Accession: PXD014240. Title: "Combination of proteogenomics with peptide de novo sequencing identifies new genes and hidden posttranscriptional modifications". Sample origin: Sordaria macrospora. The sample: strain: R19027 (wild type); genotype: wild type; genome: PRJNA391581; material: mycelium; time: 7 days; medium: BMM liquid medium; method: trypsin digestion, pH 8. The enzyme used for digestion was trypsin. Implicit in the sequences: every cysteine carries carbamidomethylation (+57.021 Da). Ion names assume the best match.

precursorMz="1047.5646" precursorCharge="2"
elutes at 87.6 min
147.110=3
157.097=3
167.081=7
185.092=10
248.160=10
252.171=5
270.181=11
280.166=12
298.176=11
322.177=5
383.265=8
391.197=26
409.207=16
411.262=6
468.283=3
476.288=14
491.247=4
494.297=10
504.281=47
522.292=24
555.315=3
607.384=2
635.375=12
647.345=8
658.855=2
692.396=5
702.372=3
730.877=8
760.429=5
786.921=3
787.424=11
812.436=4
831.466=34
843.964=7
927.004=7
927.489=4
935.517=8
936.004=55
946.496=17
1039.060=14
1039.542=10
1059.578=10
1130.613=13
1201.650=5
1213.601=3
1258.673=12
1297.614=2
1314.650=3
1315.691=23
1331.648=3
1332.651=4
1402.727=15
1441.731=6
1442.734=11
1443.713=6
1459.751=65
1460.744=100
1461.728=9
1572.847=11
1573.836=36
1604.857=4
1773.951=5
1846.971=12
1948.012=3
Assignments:
147.110	y1
248.160	y2
491.247	y4
647.345	y5
760.429	y6
831.466	y7
946.496	y8
1059.578	y9
1130.613	y10
1201.650	y11
1258.673	y12
1315.691	y13
1402.727	y14
1459.751	y15
1572.847	y16
786.921	y16 2+
322.177	b3
409.207	b4
522.292	b5
635.375	b6
692.396	b7
1846.971	b19
1948.012	b20
1441.731	y15-H2O
1442.734	y15-NH3
391.197	b4-H2O
504.281	b5-H2O
494.297	a5
607.384	a6
1039.060	precursor-NH3 2+
157.097	internal-PS-CO
167.081	internal-PS-H2O
185.092	internal-PS
280.166	internal-IPS-H2O
298.176	internal-IPS
411.262	internal-IPSL
468.283	internal-PSLIG
555.315	internal-PSLIGS
1460.744	y15 iso1
Best candidate: (-17.03)-QIPSLIGSGGAALDALRNETK
Confidence: 99%
Other candidates: none
Mods: cyclisation to pyroglutamate on the N-terminus
Molecular formula: C90H152N26O31
Cleavages seen: 17 of 20
Protein: K Homology domain-containing protein (SMACR_06322, A0A8S9A2Y0)
Protein positions: 877-897
Stretches of unproven order: Q1-P3, N18-E19